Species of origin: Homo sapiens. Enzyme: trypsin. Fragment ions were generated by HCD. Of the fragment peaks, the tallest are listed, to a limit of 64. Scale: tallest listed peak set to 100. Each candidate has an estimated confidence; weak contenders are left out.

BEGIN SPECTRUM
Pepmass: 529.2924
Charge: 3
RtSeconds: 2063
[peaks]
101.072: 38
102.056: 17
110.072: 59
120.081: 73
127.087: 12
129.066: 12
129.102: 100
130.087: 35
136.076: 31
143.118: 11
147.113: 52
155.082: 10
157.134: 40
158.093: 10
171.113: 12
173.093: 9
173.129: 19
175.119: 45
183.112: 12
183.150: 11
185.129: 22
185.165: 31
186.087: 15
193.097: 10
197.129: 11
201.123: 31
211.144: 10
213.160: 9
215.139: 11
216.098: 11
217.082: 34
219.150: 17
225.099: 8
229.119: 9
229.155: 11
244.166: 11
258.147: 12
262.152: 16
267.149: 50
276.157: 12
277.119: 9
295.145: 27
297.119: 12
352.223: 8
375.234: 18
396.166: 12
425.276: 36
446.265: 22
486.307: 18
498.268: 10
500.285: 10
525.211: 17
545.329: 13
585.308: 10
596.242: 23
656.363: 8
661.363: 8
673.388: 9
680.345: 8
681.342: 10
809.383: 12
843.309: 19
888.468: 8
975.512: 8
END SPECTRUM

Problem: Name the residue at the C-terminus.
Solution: K, that is, lysine.

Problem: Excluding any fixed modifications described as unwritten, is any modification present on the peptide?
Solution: None.

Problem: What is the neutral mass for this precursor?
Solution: 1584.855 Da, from (m/z − 1.00728) × 3.

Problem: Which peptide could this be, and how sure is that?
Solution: {"ALQGQISSQQVAVEK": "99%"}

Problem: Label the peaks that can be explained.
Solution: 147.11: y1 | 276.16: y2 | 446.27: y4 | 545.33: y5 | 673.39: y6 | 975.51: y9 | 185.13: b2 | 498.27: b5 | 129.10: y1-H2O | 130.09: y1-NH3 | 258.15: y2-H2O | 656.36: y6-NH3 | 157.13: a2 | 101.07: imm. Q | 102.06: imm. E

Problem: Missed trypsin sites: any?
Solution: None were missed.